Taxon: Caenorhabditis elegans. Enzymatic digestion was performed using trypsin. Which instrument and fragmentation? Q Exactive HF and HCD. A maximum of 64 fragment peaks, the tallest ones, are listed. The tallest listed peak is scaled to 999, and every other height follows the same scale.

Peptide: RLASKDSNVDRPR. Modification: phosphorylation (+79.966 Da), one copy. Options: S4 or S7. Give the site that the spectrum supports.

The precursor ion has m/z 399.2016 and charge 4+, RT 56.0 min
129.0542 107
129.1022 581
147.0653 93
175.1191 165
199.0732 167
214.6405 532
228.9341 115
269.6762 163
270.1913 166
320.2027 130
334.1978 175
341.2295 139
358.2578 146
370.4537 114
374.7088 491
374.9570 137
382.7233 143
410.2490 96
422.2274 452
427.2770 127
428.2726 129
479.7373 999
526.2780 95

The observation of y7(2+) at 422.2274 and y8(2+) at 479.7373 is consistent with S4 and inconsistent with S7. Result: site S4, RLAS[Phospho]KDSNVDRPR.

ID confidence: 99%
Fragment assignments: {"y8(2+)": 479.7373, "y3(2+)": 214.6405, "p-H3PO4(4+)": 374.7088, "y7(2+)": 422.2274, "b2": 270.1913, "y1": 175.1191, "b5-H3PO4(2+)": 269.6762, "b3": 341.2295, "p-H3PO4(4+) M+1": 374.9570, "y3": 428.2726, "b4-H3PO4": 410.2490, "y4-NH3": 526.2780}